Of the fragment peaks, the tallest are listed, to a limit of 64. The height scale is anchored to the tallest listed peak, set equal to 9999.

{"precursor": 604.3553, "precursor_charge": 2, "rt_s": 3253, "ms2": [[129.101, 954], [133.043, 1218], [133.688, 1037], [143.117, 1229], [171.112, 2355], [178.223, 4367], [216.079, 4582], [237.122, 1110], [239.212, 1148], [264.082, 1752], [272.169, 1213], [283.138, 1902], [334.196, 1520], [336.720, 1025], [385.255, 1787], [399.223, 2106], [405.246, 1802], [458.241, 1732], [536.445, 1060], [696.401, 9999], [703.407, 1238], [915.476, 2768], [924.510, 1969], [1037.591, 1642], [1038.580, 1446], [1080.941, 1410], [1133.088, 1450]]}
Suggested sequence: VALDLPVDLPR (confidence 99%)
Modified residues: none
Formula: C55H94N14O16
Theoretical neutral mass: 1206.6972 Da
Matched intensity: 43%
Cleavages seen: 6 of 10
Protein match: Taurine import ATP-binding protein TauB (MSMEG_0116, A0QNP3)
Residues: 225-235
Taxon: Mycolicibacterium smegmatis
Residues whose order the peaks leave open: V1-A2, P6-D8, P10-R11
Assigned peaks: 143.12 (a2), 171.11 (b2), 272.17 (y2), 385.26 (y3), 399.22 (b4), 405.25 (y7 2+), 696.40 (y6), 924.51 (y8), 1037.59 (y9)

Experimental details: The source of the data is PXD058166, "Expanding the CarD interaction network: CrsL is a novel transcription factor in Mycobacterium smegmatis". This sample is of Mycolicibacterium smegmatis origin. Sample conditions: material: cells; genotype: CarD-FLAG; treatment: anhydrotetracycline induction; dose: 1 ng/mL anhydrotetracycline; time: stationary phase (24 h); medium: Middlebrook 7H9 with 0.2% glycerol and 0.05% Tween 80; extract: anti-FLAG immunoprecipitation eluate. The digestion used trypsin. For these measurements the instrument was Orbitrap Fusion Lumos and fragmentation was done by HCD.